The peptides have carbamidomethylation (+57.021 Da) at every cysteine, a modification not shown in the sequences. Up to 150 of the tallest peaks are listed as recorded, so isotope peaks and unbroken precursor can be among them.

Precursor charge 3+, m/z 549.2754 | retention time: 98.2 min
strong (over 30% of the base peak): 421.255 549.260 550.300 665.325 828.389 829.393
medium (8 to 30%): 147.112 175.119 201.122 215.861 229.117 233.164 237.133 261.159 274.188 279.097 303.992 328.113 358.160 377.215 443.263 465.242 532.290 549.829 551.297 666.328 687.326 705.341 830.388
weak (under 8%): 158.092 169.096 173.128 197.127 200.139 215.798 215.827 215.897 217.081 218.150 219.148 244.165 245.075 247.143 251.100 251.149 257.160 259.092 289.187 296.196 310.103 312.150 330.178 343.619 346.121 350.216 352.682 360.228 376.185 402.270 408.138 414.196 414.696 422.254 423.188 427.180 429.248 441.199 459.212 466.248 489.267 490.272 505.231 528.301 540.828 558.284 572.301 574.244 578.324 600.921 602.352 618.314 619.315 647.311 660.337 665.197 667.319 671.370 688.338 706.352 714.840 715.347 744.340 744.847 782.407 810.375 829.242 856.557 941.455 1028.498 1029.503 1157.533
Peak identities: 158.092 = y1-NH3+, 173.128 = SI-CO internal, 175.119 = y1+, 201.122 = SI internal, 217.081 = ES internal, 219.148 = FV-CO internal, 229.117 = VE internal, 233.164 = a2+, 245.075 = DE internal, 247.143 = FV internal, 251.100 = YD-CO internal, 257.160 = y2-NH3+, 259.092 = EE internal, 261.159 = b2+, 274.188 = y2+, 279.097 = YD internal, 358.160 = VEE internal, 360.228 = b3+, 376.185 = FVE internal, 408.138 = YDE internal, 414.696 = y6++, 421.255 = y3+, 422.254 = y3+ iso1, 489.267 = b4+, 490.272 = b4+ iso1, 505.231 = FVEE internal, 532.290 = y4-H2O+, 618.314 = b5+, 647.311 = y5-H2O+, 665.325 = y5+, 666.328 = y5+ iso1, 687.326 = b6-H2O+, 705.341 = b6+, 810.375 = y6-H2O+, 828.389 = y6+, 829.393 = y6+ iso1, 941.455 = y7+, 1028.498 = y8+, 1029.503 = y8+ iso1, 1157.533 = y9+
ID: LFVEESIYDEFVR [0.99]
Modified residues: none | Elemental formula: C77H112N16O24 | Calculated monoisotopic mass: 1644.8035 Da | Share of listed intensity explained: 53% | Bond coverage: 10 of 12 | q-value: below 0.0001 | Taxon: Bos taurus | Neutral mass: 1644.804 Da | Order taken from the database: L1-F2, D9-E10

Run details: The analysed material came from Bos taurus. Sample conditions: material: testes parenchyma. Enzyme used for proteolysis: trypsin. Mass spectrometer Q Exactive, fragmentation HCD.